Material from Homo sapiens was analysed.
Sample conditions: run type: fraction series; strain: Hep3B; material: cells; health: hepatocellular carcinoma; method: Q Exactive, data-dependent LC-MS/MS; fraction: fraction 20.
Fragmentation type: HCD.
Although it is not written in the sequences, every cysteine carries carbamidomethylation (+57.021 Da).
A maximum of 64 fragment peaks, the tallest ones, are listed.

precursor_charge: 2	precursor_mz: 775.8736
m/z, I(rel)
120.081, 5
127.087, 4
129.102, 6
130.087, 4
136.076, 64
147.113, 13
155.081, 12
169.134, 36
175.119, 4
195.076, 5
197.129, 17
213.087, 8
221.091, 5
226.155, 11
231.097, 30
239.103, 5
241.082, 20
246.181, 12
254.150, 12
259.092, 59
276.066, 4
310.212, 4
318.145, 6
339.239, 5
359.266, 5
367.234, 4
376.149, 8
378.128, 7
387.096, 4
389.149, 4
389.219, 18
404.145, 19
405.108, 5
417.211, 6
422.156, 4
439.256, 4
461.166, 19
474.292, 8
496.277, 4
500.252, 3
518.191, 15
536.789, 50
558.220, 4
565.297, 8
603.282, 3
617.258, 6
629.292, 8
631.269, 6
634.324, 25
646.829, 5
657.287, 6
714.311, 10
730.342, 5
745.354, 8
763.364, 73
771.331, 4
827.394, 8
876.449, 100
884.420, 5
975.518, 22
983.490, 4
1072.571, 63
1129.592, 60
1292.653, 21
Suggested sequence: EEYGPVIECDIVK [high]
Precursor error: -0.5 ppm
Explained intensity: 87%
Cleavages seen: 11 of 12
Order taken from the database: none
Peaks accounted for:
m/z 127.087: GP-CO internal
m/z 129.102: y1-H2O
m/z 130.087: y1-NH3
m/z 136.076: imm Y
m/z 147.113: y1
m/z 155.081: GP internal
m/z 169.134: PV-CO internal
m/z 197.129: PV internal
m/z 221.091: YG internal
m/z 231.097: a2
m/z 241.082: b2-H2O
m/z 246.181: y2
m/z 254.150: GPV internal
m/z 259.092: b2
m/z 276.066: CD internal
m/z 310.212: PVI internal
m/z 318.145: YGP internal
m/z 359.266: y3
m/z 367.234: GPVI internal
m/z 387.096: ECD-H2O internal
m/z 389.149: CDI internal
m/z 404.145: b3-H2O
m/z 405.108: ECD internal
m/z 417.211: YGPV internal
m/z 422.156: b3
m/z 439.256: PVIE internal
m/z 461.166: b4-H2O
m/z 474.292: y4
m/z 518.191: IECD internal
m/z 536.789: y9(2+)
m/z 558.220: b5-H2O
m/z 565.297: y10(2+)
m/z 634.324: y5
m/z 646.829: y11(2+)
m/z 657.287: b6-H2O
m/z 714.311: PVIECD internal
m/z 745.354: y6-H2O
m/z 763.364: y6
m/z 876.449: y7
m/z 975.518: y8
m/z 1072.571: y9
m/z 1129.592: y10
m/z 1292.653: y11